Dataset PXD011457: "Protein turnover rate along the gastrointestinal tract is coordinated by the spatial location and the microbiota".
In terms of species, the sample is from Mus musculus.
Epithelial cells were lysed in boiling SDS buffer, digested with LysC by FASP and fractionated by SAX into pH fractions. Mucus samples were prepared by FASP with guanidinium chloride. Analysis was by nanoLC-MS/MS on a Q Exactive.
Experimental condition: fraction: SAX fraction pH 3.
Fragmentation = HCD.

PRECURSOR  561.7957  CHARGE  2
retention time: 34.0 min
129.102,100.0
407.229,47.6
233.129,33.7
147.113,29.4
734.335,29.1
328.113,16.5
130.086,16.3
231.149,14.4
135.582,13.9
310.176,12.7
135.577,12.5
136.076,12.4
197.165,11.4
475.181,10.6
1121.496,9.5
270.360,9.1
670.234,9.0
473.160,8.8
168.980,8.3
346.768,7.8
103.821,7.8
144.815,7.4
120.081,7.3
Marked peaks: 147.113 is y(1) +K | 310.176 is y(2) +Y | 407.229 is y(3) +P | 734.335 is y(6) +PDD | 129.102 is y(1)-18 | 130.086 is y(1)-17 | 328.113 is PDD internal | 475.181 is FPDD internal | 120.081 is imm F | 136.076 is imm Y
Proposed sequence: KLFPDDPYK
Est. probability: 0.99
Close rivals: none close
Matched intensity: 65%; Bond coverage: 4 of 8; Protein match: Glutathione S-transferase omega-1 (Gsto1, O09131); Position in protein: 101-109; Precursor neutral mass: 1121.577 Da